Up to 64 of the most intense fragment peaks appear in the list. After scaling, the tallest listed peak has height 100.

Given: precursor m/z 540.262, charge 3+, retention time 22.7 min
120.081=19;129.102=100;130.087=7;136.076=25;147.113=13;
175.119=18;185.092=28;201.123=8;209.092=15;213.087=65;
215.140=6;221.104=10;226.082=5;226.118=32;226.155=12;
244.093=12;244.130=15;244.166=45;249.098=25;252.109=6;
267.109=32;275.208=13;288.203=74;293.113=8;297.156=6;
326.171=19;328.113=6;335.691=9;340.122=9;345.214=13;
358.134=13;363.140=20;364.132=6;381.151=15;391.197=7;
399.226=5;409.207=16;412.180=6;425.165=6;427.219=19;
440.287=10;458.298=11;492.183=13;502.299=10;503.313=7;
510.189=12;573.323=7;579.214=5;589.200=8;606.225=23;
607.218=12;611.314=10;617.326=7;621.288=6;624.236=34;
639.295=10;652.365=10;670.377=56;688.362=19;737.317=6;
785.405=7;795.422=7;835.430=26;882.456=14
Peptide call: EHNENIPDPDLTPK, probability 99%
Modifications: none
Molecular formula: C69H107N19O26
Monoisotopic mass: 1617.7635 Da
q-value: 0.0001
Protein: Phosphoglycerate mutase-like protein (AA0117_g7219, A0A177DWC6)
Residues: 19-32
Neutral mass: 1617.764 Da
Cleavage: one end was not made by the enzyme
Peak assignments:
  129.10 y1-H2O
  670.38 y6
  244.17 y2
  624.24 b5
  267.11 b2
  249.10 b2-H2O
  606.23 b5-H2O
  363.14 b3-H2O
  326.17 internal IPD
  427.22 internal PDLT
  381.15 b3
  882.46 y8
  345.21 y3
  147.11 y1
  358.13 internal NEN
  492.18 b4-H2O
  510.19 b4
  226.16 y2-H2O
  458.30 y4
  639.30 internal PDPDLT
  440.29 y4-H2O
  652.37 y6-H2O
  340.12 internal NEN-H2O
  335.69 y6++
  130.09 y1-NH3
  573.32 y5
  785.41 y7
  328.11 internal DPD
  737.32 b6
  425.17 internal PDPD

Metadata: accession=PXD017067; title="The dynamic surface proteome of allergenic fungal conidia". Sample details: organism: Alternaria alternata; material: resting conidia. Digestion was done with trypsin. Instrument for these spectra: Q Exactive.